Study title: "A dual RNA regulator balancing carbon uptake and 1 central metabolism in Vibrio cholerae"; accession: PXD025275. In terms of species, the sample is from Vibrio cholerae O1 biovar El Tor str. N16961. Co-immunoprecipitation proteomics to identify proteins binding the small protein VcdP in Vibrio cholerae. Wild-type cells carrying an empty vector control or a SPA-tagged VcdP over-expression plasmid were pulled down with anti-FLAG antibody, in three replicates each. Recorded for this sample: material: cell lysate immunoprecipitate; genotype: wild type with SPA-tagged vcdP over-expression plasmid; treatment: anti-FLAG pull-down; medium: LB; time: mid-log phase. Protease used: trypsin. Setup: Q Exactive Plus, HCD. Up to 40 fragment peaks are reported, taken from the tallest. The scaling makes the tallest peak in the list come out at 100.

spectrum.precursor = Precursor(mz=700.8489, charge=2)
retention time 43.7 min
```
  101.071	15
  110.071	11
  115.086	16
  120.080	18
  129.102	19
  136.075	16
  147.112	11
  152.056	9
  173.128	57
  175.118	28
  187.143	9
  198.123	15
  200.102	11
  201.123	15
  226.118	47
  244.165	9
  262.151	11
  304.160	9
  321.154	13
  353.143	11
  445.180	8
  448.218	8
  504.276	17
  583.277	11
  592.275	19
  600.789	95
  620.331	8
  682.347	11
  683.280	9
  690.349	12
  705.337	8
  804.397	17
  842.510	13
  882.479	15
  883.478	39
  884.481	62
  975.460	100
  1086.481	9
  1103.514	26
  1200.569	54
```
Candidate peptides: {"TVPQGNNWTVER": "confident"}
Mods: none | Calculated monoisotopic mass: 1399.6844 Da | Intensity explained: 60% | Backbone bonds with an ion: 8 of 11 | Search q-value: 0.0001 | Organism: Vibrio cholerae | Measured neutral mass: 1399.683 Da | Residues whose order the peaks leave open: T1-V2, G5-N6, T9-V10
Fragment ions:
| m/z | ion |
|---|---|
| 175.12 | y1 |
| 304.16 | y2 |
| 504.28 | y4 |
| 690.35 | y5 |
| 804.40 | y6 |
| 975.46 | y8 |
| 1103.51 | y9 |
| 1200.57 | y10 |
| 600.79 | y10^2 |
| 201.12 | b2 |
| 1086.48 | y9-NH3 |
| 592.28 | y10-NH3^2 |
| 173.13 | a2 |
| 198.12 | internal-PQ-CO |
| 226.12 | internal-PQ |
| 101.07 | Imm-Q |